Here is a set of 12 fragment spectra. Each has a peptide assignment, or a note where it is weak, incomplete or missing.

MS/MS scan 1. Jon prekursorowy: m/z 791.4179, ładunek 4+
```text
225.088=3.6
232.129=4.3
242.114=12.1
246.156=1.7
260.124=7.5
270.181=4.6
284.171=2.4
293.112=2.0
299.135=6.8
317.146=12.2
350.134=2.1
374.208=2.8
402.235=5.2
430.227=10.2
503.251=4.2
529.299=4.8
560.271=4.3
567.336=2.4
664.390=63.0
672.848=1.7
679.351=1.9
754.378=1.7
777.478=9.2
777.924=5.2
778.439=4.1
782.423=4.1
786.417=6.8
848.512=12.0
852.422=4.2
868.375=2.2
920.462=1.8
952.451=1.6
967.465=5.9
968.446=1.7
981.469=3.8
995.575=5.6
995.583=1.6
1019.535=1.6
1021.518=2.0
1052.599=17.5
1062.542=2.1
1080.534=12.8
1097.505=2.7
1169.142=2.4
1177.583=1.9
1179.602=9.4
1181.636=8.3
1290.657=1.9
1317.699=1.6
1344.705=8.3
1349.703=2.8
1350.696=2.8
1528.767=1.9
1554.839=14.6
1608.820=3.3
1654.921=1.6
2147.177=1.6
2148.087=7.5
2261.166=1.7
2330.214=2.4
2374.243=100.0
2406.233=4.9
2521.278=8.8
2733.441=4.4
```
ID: [Carbamidomethyl]-TTGIVLDSGDGVTHVVPIYEGFALPHAIAR (medium, 70%)
Assigned peaks: a2+ = 232.129; b2-H2O+ = 242.114; y2+ = 246.156; b2+ = 260.124; internal GIV = 270.181; y5++ = 284.171; internal YE = 293.112; b3-H2O+ = 299.135; b3+ = 317.146; internal YEG = 350.134; internal PIY = 374.208; a4+ = 402.235; b4+ = 430.227; internal PIYE = 503.251; b5+ = 529.299; internal PIYEG = 560.271; y5+ = 567.336; y6+ = 664.390; y12++ = 672.848; y7+ = 777.478; y14++ = 777.924; y8+ = 848.512; y9+ = 995.575; y10+ = 1052.599; y11+ = 1181.636; y25++ = 1317.699; y12+ = 1344.705; y14+ = 1554.839; b16+ = 1608.820; y20+ = 2147.177; y23+ = 2406.233; y24+ = 2521.278

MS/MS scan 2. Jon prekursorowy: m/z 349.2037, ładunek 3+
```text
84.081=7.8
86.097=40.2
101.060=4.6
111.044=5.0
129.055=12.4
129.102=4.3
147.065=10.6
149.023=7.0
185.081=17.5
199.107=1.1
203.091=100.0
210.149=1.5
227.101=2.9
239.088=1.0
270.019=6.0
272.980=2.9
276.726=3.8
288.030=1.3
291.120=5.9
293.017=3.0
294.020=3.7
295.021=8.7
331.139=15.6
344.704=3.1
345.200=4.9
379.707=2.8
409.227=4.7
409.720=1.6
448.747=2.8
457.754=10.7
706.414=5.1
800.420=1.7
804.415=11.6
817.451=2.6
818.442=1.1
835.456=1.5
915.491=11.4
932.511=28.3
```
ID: IPEIPLVVK + a calcium ion in place of two protons (+37.947 Da) (site open) (very low, 30%)
Assigned peaks: K-NH3 immonium = 84.081; L/I immonium = 86.097; y1-H2O+ = 129.102; y7-H2O++ = 409.227; y7-NH3++ = 409.720; y8-H2O++ = 457.754; b7+ = 800.420; y7-H2O+ = 817.451; y7-NH3+ = 818.442; y7+ = 835.456; y8-NH3+ = 915.491; y8+ = 932.511

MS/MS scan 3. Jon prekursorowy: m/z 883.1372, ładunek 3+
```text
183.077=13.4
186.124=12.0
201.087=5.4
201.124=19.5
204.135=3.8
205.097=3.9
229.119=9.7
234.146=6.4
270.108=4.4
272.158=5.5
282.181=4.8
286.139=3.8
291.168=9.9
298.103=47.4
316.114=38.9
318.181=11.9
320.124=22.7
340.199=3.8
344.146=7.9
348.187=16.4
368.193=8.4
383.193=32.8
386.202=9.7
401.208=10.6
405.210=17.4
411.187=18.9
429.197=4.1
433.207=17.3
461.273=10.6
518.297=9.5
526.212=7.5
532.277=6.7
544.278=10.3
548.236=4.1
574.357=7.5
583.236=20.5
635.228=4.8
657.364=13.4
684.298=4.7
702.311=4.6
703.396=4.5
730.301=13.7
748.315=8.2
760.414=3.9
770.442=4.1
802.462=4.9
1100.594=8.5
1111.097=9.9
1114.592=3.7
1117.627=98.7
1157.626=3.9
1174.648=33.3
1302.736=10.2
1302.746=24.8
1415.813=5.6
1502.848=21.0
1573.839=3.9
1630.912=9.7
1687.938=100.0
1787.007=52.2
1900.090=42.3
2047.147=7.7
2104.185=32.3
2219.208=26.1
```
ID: EADIDGFLVGGASLK[Carbamidomethyl]PAFVEIINSK (medium, 75%)
Assigned peaks: b2-H2O+ = 183.077; b2+ = 201.087; internal SL = 201.124; internal GF = 205.097; internal DI = 229.119; y2+ = 234.146; internal ASL = 272.158; internal IDG = 286.139; b3-H2O+ = 298.103; b3+ = 316.114; internal GFL = 318.181; internal DGF = 320.124; internal DID = 344.146; y3+ = 348.187; b4-H2O+ = 411.187; b4+ = 429.197; internal IDGF = 433.207; y4+ = 461.273; b5-H2O+ = 526.212; internal PAFVE = 544.278; y5+ = 574.357; b6-H2O+ = 583.236; internal PAFVEI = 657.364; y6+ = 703.396; b7-H2O+ = 730.301; b7+ = 748.315; y7+ = 802.462; y10-NH3+ = 1100.594; y10+ = 1117.627; y11+ = 1302.746; y12+ = 1415.813; y13+ = 1502.848; y15+ = 1630.912; y16+ = 1687.938; y17+ = 1787.007; y18+ = 1900.090; y19+ = 2047.147; y20+ = 2104.185; y21+ = 2219.208

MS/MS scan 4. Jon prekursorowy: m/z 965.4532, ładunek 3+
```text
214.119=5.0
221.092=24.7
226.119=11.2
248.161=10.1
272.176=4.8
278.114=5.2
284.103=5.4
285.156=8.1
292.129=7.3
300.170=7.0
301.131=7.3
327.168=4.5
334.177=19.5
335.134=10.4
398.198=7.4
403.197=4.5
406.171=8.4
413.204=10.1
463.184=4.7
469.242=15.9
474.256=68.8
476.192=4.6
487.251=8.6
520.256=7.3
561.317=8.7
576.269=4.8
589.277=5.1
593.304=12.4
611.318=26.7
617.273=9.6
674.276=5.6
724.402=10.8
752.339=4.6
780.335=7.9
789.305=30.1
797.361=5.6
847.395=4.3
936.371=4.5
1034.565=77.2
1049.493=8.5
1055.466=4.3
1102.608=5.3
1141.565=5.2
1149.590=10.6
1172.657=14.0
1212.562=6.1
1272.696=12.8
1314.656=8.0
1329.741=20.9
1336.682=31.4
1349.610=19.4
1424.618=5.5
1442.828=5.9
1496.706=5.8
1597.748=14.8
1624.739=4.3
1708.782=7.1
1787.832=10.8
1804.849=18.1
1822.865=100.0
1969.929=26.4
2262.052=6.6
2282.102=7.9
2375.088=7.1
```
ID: GYLWNYGAFPQTW[Dioxidation]EDPNVIHPETK (fairly high, 90%)
Backbone bonds with an ion: 14 of 23
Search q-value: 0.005
Source protein: Inorganic pyrophosphatase (BJF96_g1998, A0A2J8CCJ2)
Location: 91-114
Assigned peaks: internal NV = 214.119; b2+ = 221.092; internal PQ = 226.119; y2+ = 248.161; internal LW-CO = 272.176; internal NY = 278.114; internal YGA = 292.129; internal LW = 300.170; internal WN = 301.131; internal PQT = 327.168; b3+ = 334.177; internal NYG = 335.134; internal NYGA = 406.171; y4+ = 474.256; b4+ = 520.256; internal PNVIH = 561.317; y5-H2O+ = 593.304; y5+ = 611.318; b5-NH3+ = 617.273; internal PQTW[Dioxidation]E = 674.276; y6+ = 724.402; b6-NH3+ = 780.335; internal PQTW[Dioxidation]ED = 789.305; b6+ = 797.361; y9+ = 1034.565; y18++ = 1049.493; b9-NH3+ = 1055.466; y10+ = 1149.590; y12+ = 1496.706; y13+ = 1597.748; y14-NH3+ = 1708.782; y15-H2O+ = 1804.849; y15+ = 1822.865; y16+ = 1969.929; y20+ = 2375.088

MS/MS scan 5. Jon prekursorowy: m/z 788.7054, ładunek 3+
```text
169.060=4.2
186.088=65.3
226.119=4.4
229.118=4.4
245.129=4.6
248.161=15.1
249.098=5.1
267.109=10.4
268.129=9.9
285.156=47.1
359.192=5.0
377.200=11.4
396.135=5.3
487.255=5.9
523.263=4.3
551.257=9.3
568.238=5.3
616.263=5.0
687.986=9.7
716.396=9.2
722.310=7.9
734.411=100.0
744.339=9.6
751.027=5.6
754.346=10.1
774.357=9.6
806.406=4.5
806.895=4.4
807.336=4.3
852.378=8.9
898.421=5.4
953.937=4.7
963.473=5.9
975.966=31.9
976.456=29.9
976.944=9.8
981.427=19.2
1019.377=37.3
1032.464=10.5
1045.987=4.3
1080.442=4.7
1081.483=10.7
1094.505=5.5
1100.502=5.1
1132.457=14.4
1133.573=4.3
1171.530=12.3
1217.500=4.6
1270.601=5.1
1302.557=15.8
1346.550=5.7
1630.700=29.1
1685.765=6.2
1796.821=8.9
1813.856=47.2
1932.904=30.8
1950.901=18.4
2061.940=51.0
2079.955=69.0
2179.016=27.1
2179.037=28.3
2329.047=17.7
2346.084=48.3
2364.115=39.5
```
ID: NAVEHSDVEIVAVNDPFIETK + a calcium ion in place of two protons (+37.947 Da) (site open) (fairly high, 90%)
Source protein: Glyceraldehyde-3-phosphate dehydrogenase (BJF96_g223, A0A2J8EG89)
Location: 21-41
Assigned peaks: b2-NH3+ = 169.060; b2+ = 186.088; internal VE = 229.118; internal PF = 245.129; y2+ = 248.161; internal EH-H2O = 249.098; internal EH = 267.109; b3-NH3+ = 268.129; b3+ = 285.156; y3-H2O+ = 359.192; y3+ = 377.200; internal PFIE = 487.255; y9-NH3++ = 523.263; b5+ = 551.257; b11++ = 616.263; y6-H2O+ = 716.396; y6+ = 734.411; y14++ = 806.406; b15-NH3++ = 807.336; b8+ = 852.378; y16-H2O++ = 898.421; y8+ = 963.473; y17++ = 975.966; b9+ = 1019.377; y19-NH3++ = 1081.483; b20-H2O++ = 1100.502; b10+ = 1132.457; y10+ = 1133.573; b12+ = 1302.557; b15+ = 1630.700; y16-NH3+ = 1796.821; y16+ = 1813.856; y17-H2O+ = 1932.904; y17+ = 1950.901; y18-H2O+ = 2061.940; y18+ = 2079.955; y19+ = 2179.016; parent+ = 2364.115

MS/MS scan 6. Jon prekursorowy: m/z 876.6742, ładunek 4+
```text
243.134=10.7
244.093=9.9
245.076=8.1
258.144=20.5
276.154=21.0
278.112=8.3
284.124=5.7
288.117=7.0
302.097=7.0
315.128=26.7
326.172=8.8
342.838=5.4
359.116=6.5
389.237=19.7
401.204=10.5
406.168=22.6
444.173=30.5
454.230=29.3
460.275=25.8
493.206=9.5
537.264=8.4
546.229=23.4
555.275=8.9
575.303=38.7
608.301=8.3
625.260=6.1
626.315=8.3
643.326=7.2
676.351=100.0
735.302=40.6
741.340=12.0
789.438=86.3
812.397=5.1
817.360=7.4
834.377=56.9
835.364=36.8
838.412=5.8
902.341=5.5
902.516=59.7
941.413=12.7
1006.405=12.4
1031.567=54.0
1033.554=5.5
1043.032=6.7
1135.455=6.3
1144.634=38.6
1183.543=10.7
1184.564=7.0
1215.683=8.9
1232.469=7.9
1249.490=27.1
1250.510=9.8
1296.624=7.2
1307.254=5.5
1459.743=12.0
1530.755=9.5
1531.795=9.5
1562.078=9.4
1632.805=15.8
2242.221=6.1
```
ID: [Carbamidomethyl]-YGQSAGNVGDEGGVAPDIQTADEALELITDAIEK (medium, 75%)
Assigned peaks: internal LE = 243.134; internal EGG = 244.093; internal DE = 245.076; y2-H2O+ = 258.144; y2+ = 276.154; b2+ = 278.112; internal APD = 284.124; internal TAD = 288.117; internal GDE = 302.097; internal PDI = 326.172; internal GDEG = 359.116; y3+ = 389.237; internal ITDA = 401.204; b3+ = 406.168; internal PDIQ = 454.230; y4+ = 460.275; b4+ = 493.206; b5-H2O+ = 546.229; internal PDIQT = 555.275; y5+ = 575.303; internal PDIQTA = 626.315; y6+ = 676.351; b7+ = 735.302; y7+ = 789.438; b8-NH3+ = 817.360; b8+ = 834.377; y8+ = 902.516; b10+ = 1006.405; y9+ = 1031.567; y19++ = 1043.032; b11+ = 1135.455; y10+ = 1144.634; y11+ = 1215.683; b13-NH3+ = 1232.469; b13+ = 1249.490; y13+ = 1459.743

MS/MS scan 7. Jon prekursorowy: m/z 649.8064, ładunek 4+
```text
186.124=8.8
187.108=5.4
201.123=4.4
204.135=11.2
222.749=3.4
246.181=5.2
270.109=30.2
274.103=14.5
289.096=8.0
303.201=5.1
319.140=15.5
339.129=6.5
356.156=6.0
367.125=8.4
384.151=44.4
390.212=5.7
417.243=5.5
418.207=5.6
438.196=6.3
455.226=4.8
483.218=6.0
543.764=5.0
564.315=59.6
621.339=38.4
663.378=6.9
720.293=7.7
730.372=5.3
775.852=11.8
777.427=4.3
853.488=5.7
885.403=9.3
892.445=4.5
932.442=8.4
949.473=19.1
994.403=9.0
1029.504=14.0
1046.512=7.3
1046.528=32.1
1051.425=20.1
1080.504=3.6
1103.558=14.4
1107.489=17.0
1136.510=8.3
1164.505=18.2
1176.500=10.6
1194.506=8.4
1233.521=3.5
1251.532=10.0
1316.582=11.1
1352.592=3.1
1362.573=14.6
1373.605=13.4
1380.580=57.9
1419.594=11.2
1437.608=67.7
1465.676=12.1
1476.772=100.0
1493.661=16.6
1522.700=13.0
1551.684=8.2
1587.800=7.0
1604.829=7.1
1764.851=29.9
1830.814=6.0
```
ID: SVEM[Oxidation]HH[Carbamidomethyl]EQLSEGLPGDNVGFNVK (very low, 20%) / SVEM[Oxidation]H[Carbamidomethyl]HEQLSEGLPGDNVGFNVK (very low, 20%) / [Carbamidomethyl]-SVEM[Oxidation]HHEQLSEGLPGDNVGFNVK (very low, 10%) / SVEM[Oxidation]HHEQLSE[Carbamidomethyl]GLPGDNVGFNVK (very low, 5%)
The peaks do not settle the modification site.
Assigned peaks, taking the likeliest candidate: b2+ = 187.108; y2+ = 246.181; internal PGD = 270.109; internal SEG = 274.103; internal GFN = 319.140; internal PGDN = 384.151; internal NVGF = 418.207; internal PGDNV = 483.218; y5+ = 564.315; y6+ = 663.378; b13++ = 775.852; y7+ = 777.427; y8+ = 892.445; y9-NH3+ = 932.442; y9+ = 949.473; y10-NH3+ = 1029.504; y10+ = 1046.528; b8+ = 1051.425; a9+ = 1136.510; b9+ = 1164.505; b10-H2O+ = 1233.521; b10+ = 1251.532; b11-CH4SO+ = 1316.582; a11+ = 1352.592; b11-H2O+ = 1362.573; b12-CH4SO+ = 1373.605; b11+ = 1380.580; b12-H2O+ = 1419.594; b12+ = 1437.608

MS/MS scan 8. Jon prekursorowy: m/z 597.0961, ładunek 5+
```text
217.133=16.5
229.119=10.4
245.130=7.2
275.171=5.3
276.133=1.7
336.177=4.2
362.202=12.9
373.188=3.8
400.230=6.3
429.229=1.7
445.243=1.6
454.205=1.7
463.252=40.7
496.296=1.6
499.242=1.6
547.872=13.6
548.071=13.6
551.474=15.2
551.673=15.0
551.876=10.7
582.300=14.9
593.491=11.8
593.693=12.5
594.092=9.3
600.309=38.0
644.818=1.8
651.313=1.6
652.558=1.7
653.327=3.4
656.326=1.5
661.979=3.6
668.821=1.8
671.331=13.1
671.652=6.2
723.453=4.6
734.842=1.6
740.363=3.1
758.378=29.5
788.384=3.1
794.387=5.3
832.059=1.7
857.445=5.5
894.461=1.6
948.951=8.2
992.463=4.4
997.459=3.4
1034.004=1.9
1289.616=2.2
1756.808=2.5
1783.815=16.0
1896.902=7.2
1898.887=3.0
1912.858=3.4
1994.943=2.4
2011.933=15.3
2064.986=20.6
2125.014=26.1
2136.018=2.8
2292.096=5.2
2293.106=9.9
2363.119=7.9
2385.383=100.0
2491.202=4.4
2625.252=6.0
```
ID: LDPFQSLSVASIERDESVLVSAHTSAGK with a calcium ion in place of two protons (+37.947 Da) (unlocalised) (low, 40%)
Assigned peaks: internal PF-CO = 217.133; b2+ = 229.119; internal PF = 245.130; y3+ = 275.171; internal FQ = 276.133; y7++ = 336.177; y4+ = 362.202; internal PFQ = 373.188; y9++ = 429.229; y5-H2O+ = 445.243; y5+ = 463.252; y26^5 = 551.474; y26^5 M+1 = 551.673; y26^5 M+2 = 551.876; y6-H2O+ = 582.300; parent-H2O^5 = 593.491; parent-NH3^5 = 593.693; y6+ = 600.309; y7-H2O+ = 653.327; y8-H2O+ = 740.363; y8+ = 758.378; y23+++ = 794.387; y9+ = 857.445; b18-H2O++ = 997.459; b17+ = 1912.858; y19+ = 1994.943; b18+ = 2011.933; b19+ = 2125.014; b21-H2O+ = 2293.106; y23-H2O+ = 2363.119; y24-H2O+ = 2491.202

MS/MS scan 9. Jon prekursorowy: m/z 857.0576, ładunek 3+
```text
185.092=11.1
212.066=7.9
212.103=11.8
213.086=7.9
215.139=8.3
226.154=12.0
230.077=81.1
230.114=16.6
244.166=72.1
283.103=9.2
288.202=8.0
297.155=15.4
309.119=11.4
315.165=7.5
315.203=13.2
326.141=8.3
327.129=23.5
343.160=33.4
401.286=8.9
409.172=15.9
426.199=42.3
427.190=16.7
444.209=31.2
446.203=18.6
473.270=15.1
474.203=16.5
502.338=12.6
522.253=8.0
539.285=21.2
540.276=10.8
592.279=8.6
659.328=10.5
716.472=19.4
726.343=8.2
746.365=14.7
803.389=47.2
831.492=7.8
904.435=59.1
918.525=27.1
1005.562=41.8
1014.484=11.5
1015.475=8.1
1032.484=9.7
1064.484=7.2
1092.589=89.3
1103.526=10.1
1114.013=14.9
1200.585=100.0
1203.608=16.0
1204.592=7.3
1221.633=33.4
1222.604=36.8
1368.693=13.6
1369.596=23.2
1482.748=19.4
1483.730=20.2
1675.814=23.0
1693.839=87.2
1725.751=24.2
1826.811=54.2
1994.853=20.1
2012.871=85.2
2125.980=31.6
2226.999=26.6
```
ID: DNLTLWTSSEAEPAQTGSGESAAPK with a sodium ion in place of a proton (+21.982 Da) (unlocalised) (fairly high, 90%)
Source protein: 14-3-3 domain-containing protein (BJF96_g4740, A0A444S428)
Location: 225-249
Assigned peaks: b2-H2O+ = 212.066; internal QT-H2O = 212.103; internal LT = 215.139; y2-H2O+ = 226.154; b2+ = 230.077; internal QT = 230.114; y2+ = 244.166; internal PAQ = 297.155; a3+ = 315.165; y3+ = 315.203; b3+ = 343.160; b4-H2O+ = 426.199; b4+ = 444.209; y5+ = 473.270; b5-H2O+ = 539.285; y13-NH3++ = 592.279; y7+ = 659.328; b6-NH3+ = 726.343; y8+ = 746.365; y9+ = 803.389; y10+ = 904.435; y11-H2O+ = 1014.484; y11-NH3+ = 1015.475; y11+ = 1032.484; y12+ = 1103.526; y22++ = 1114.013; y13+ = 1200.585; b12+ = 1369.596; y18+ = 1725.751; y19+ = 1826.811; y20-H2O+ = 1994.853; y20+ = 2012.871; y21+ = 2125.980; y22+ = 2226.999

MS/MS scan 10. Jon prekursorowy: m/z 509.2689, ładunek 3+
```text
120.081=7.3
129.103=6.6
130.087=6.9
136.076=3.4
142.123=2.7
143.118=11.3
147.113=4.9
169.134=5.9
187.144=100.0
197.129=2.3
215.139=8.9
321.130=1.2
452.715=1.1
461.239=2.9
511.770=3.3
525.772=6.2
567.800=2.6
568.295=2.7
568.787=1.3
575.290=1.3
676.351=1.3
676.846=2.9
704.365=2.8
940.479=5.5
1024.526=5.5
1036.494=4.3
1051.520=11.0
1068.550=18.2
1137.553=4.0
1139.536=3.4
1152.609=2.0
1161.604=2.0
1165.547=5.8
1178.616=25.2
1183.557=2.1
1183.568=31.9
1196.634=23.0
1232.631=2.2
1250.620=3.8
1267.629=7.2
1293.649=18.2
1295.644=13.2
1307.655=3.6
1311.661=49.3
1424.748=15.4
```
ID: unidentified

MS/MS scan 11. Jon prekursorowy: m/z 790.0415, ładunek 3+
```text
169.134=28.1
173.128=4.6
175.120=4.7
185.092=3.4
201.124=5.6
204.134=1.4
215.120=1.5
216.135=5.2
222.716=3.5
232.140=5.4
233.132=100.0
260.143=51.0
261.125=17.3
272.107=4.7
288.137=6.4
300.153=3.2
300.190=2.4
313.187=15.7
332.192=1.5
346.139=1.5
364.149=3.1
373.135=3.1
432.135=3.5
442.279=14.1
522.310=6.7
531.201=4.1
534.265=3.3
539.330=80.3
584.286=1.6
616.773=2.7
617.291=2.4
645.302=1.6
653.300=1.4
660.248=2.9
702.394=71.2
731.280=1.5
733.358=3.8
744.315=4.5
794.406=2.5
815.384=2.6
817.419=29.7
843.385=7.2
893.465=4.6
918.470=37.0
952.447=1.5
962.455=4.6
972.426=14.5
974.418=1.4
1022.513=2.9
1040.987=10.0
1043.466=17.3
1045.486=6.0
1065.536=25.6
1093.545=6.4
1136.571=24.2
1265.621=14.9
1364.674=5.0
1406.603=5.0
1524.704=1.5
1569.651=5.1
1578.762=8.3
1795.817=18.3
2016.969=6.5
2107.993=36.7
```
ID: [Carbamyl]-MIPSKPM[Oxidation]C[Carbamidomethyl]VEAFTDYPPLGR (fairly high, 85%)
Backbone bonds with an ion: 13 of 19
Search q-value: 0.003
Assigned peaks: y1+ = 175.120; internal PS = 185.092; internal SK = 216.135; y2+ = 232.140; a2+ = 260.143; internal YP = 261.125; b2+ = 288.137; internal VEA = 300.153; internal PSK = 313.187; internal FTD-H2O = 346.139; internal FTD = 364.149; y4+ = 442.279; y5-NH3+ = 522.310; y5+ = 539.330; b10++ = 616.773; y6+ = 702.394; y7+ = 817.419; y8+ = 918.470; y18++ = 1040.987; y9+ = 1065.536; y10+ = 1136.571; y11+ = 1265.621; y12+ = 1364.674; y13+ = 1524.704

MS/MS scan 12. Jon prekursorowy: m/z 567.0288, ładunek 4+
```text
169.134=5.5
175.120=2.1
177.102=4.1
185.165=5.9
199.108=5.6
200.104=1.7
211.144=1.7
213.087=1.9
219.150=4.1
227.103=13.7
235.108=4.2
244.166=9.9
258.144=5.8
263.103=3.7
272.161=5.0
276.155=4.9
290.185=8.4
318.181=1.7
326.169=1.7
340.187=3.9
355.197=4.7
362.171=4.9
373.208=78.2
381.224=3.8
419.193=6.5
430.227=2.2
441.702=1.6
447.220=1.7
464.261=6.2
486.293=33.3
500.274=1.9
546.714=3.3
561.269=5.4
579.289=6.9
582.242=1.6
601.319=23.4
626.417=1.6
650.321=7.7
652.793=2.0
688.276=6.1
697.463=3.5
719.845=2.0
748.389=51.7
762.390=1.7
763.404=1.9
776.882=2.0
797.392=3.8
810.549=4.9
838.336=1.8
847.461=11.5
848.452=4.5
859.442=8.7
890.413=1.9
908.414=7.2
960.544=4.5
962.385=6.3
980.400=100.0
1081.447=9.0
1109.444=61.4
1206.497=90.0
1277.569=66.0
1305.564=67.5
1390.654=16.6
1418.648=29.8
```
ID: AAGAESVQIDEPVLVFDLPEK + a calcium ion in place of two protons (+37.947 Da) (site open) (fairly high, 90%)
Source protein: 5-methyltetrahydropteroyltriglutamate--homocysteine S-methyltransferase (BJF96_g7492, A0A2J8FR33)
Location: 200-220
Assigned peaks: internal EP-CO = 199.108; b3+ = 200.104; internal LP = 211.144; internal EP = 227.103; internal FD-CO = 235.108; y2-H2O+ = 258.144; internal FD = 263.103; y2+ = 276.155; internal EPV = 326.169; internal LPE = 340.187; y3-H2O+ = 355.197; internal VFD = 362.171; y3+ = 373.208; y4+ = 486.293; y5+ = 601.319; y12++ = 719.845; y6+ = 748.389; y7+ = 847.461; y8+ = 960.544; b10-H2O+ = 962.385; b10+ = 980.400; a11+ = 1081.447; b11+ = 1109.444; b12+ = 1206.497; a13+ = 1277.569; b13+ = 1305.564; a14+ = 1390.654; b14+ = 1418.648

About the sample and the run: The sample originates from Verticillium dahliae JR2. Enzymatic digestion was performed using trypsin. Instrument of acquisition: Q Exactive HF. Fragment m/z values are singly charged equivalents where a charge could be assigned, and as recorded otherwise.